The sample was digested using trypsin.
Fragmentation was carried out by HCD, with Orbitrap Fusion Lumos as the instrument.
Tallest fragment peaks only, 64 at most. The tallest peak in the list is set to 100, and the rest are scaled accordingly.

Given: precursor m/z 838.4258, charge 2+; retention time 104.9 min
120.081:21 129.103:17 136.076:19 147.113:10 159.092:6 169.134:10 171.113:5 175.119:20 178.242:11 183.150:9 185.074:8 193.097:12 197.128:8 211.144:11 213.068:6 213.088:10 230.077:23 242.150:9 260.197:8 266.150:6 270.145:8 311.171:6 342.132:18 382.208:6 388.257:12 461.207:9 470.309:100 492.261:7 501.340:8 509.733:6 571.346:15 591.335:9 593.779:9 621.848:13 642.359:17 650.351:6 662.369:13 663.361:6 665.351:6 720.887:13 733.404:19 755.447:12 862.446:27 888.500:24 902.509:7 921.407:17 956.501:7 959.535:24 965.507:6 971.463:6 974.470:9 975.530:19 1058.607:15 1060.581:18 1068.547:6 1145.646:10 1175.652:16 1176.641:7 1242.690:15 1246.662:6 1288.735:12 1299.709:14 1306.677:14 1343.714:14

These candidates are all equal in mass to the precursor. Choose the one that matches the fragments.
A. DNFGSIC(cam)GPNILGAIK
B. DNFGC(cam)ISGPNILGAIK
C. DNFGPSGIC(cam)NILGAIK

It's C: DNFGPSGIC(cam)NILGAIK. b and y ions with a match: 9 for A, 9 for B and 11 for C.

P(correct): 99%
Ions assigned:
120.081  Imm-F
129.103  y1-18
147.113  y1
230.077  b2
242.150  internal-LGA
260.197  y2
388.257  y4
501.340  y5
621.848  y12(2+)
888.500  y8
1058.607  y10
1145.646  y11
1242.690  y12
1299.709  y13
Further peaks fit a co-eluting peptide: GYPDGGLHTDQPVSLLEAAVMVSR/3 at m/z 838.09, with y1 175.119, y4 492.261, y6 662.369, y7 733.404, y8 862.446, y9 975.530, y11 1175.652